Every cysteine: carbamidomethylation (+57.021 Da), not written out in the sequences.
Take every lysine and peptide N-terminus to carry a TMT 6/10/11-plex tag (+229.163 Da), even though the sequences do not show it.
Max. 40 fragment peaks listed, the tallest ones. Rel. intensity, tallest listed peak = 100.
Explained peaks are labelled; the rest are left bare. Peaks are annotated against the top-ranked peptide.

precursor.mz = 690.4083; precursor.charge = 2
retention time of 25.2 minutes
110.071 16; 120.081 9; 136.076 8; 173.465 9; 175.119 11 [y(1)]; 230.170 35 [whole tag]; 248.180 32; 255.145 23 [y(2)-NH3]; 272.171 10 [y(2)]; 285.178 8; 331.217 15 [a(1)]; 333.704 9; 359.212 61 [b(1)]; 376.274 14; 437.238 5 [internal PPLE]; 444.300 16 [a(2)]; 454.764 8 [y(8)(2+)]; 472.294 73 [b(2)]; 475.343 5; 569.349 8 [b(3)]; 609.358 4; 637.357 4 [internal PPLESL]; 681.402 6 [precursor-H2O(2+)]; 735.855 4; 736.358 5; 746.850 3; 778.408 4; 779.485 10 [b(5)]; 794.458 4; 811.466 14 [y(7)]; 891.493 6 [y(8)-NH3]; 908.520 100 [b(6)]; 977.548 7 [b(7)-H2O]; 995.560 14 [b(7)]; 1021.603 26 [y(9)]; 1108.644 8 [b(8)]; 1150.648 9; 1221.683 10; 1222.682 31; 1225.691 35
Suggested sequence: ELPPLESLPR
Confidence: very high, 99%
Other contenders: n/a
Monoisotopic mass: 1378.8023 Da
Precursor error: -0.2 ppm
Matched intensity: 68%
Backbone bonds with an ion: 8 of 9
Source protein: Uncharacterized protein (CTHT_0000870, G0RYX0)
Protein's organism: Chaetomium thermophilum
Measured neutral mass: 1378.802 Da

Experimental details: Material from Thermochaetoides thermophila was analysed. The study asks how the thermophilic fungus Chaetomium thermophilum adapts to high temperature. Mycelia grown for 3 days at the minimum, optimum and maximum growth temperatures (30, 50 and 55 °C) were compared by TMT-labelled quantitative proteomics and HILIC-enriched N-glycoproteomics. The sample: strain: CGMCC 3.17990; material: mycelium; medium: CCM medium; time: 3 days growth; temperature: 30, 50 and 55 °C mixed in one TMT set; fraction: 18. The digesting enzyme was trypsin. Acquisition details: instrument Q Exactive Plus, fragmentation HCD.